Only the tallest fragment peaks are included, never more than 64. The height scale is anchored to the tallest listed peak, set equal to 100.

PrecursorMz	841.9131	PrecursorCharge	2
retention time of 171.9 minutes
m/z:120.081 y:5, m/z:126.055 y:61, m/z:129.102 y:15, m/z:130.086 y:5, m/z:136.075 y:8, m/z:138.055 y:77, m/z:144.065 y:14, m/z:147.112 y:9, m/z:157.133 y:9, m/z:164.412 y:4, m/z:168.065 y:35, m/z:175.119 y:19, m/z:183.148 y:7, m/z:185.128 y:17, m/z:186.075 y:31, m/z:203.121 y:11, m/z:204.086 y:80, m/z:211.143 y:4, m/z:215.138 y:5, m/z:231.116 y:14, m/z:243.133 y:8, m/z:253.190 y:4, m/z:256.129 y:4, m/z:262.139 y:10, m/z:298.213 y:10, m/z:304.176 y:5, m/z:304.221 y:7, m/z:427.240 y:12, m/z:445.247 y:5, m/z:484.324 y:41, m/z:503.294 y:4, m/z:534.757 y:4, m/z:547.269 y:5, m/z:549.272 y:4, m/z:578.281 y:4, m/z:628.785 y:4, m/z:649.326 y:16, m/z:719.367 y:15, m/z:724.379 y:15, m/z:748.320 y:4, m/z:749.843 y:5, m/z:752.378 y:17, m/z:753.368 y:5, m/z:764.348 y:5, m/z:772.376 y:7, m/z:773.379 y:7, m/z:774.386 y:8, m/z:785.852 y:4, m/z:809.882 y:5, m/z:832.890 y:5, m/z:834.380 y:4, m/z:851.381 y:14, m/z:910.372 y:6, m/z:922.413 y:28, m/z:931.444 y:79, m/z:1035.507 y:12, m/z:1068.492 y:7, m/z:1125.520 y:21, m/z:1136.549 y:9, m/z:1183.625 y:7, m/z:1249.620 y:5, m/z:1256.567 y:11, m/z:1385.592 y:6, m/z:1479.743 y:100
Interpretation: ALLEMGHPDSEQISR (0.99)
Theoretical neutral mass: 1681.8094 Da
Precursor error: +1.4 ppm
Explained intensity: 25%
Backbone bonds with an ion: 10 of 14
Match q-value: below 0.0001
Precursor neutral mass: 1681.812 Da
Peak labels:
- y(1), 175.119
- y(4), 503.294
- y(6), 719.367
- y(7), 834.380
- y(8), 931.444
- y(9), 1068.492
- y(9)++, 534.757
- y(10), 1125.520
- y(11), 1256.567
- y(11)++, 628.785
- y(12), 1385.592
- y(13)++, 749.843
- b(2), 185.128
- b(3), 298.213
- b(7), 752.378
- a(2), 157.133
- a(7), 724.379

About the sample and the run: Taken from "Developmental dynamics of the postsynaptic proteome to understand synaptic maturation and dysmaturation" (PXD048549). Species in the dataset: Callithrix jacchus and Mus musculus. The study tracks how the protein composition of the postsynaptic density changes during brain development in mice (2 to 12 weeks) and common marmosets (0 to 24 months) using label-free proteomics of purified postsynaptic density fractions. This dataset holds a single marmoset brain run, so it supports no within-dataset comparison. Experimental condition: health: normal; time: adult; extract: postsynaptic density fraction. The proteins were cleaved with trypsin. Instrument = Q Exactive HF-X; fragmentation = HCD.